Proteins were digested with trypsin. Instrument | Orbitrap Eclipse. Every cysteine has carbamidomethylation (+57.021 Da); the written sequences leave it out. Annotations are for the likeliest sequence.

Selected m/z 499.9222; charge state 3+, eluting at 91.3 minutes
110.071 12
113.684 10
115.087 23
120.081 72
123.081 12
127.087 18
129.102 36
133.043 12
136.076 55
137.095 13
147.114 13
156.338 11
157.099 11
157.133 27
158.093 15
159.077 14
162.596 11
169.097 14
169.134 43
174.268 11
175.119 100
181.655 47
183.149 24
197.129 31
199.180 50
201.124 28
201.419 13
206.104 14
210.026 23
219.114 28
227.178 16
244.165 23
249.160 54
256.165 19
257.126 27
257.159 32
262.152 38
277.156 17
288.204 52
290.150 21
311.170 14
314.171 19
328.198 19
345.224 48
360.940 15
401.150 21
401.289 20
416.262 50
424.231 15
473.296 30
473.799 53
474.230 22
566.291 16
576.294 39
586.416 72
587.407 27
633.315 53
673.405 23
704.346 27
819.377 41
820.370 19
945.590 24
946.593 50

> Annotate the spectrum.
120.081,imm(F)
133.043,imm(C(cam))
136.076,imm(Y)
158.093,y1-NH3
175.119,y1
249.160,a2
256.165,int AAI
257.159,y2-NH3
277.156,b2
290.150,int FAA
328.198,y3-NH3
345.224,y3
416.262,y4
566.291,b5
576.294,y5
633.315,y6
704.346,y7
819.377,y8

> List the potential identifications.
YIFAAIDAGCAAVR
How sure: 0.99

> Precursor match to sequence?
By calculation the m/z is 499.9221, which means an error of +0.1 ppm.

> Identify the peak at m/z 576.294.
The annotation at m/z 576.294 is y5, which stands for the last 5 residues (CAAVR), charge 1+.

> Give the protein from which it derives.
4-hydroxy-3-methylbut-2-en-1-yl diphosphate synthase (flavodoxin) (ispG, P9WKG3), residues 102 to 115.

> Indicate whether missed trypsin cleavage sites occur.
There are none.